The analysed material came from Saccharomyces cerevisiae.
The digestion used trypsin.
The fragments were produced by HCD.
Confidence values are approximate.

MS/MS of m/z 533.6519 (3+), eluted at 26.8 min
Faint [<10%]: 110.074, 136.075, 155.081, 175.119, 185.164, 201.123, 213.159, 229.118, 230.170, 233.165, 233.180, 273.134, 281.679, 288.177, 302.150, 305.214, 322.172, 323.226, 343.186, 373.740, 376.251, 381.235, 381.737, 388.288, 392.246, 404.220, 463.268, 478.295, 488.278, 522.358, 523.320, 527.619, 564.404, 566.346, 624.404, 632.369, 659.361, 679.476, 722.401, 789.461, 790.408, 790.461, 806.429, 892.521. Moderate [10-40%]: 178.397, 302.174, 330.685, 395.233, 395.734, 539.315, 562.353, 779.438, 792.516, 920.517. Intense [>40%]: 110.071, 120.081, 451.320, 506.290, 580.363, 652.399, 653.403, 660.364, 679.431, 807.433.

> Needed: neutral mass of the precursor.
Neutral mass: 1597.934 Da; formula: (m/z − 1.00728) × 3.

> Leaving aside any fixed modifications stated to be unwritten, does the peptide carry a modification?
Yes, it carries a TMTpro tag on the N-terminus and a TMTpro tag on K9.

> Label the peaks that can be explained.
451.32 y1 +K[TMTpro]
580.36 y2 +E
679.43 y3 +V
792.52 y4 +I
392.25 b1 +[TMTpro]-S
506.29 b2 +N
660.36 b4 +PG
807.43 b5 +F
920.52 b6 +I
562.35 y2-18
281.68 y2-18^2
488.28 b2-18
790.41 b5-17
478.30 a2
632.37 a4
779.44 a5
892.52 a6
155.08 internal-PG
185.16 internal-IV-28
201.12 internal-VE-28
213.16 internal-IV
229.12 internal-VE
302.15 internal-PGF
120.08 F immonium
305.21 whole tag

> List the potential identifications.
[TMTpro]-SNPGFIVEK[TMTpro] (99%)

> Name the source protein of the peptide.
Large ribosomal subunit protein uL30m (MRPL33, P20084), residues 74 to 82.

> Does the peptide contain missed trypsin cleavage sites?
No missed cleavages.

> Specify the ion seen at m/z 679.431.
Ion: y3. m/z: 679.431. Corresponds to the last 3 residues (VEK), charge 1+.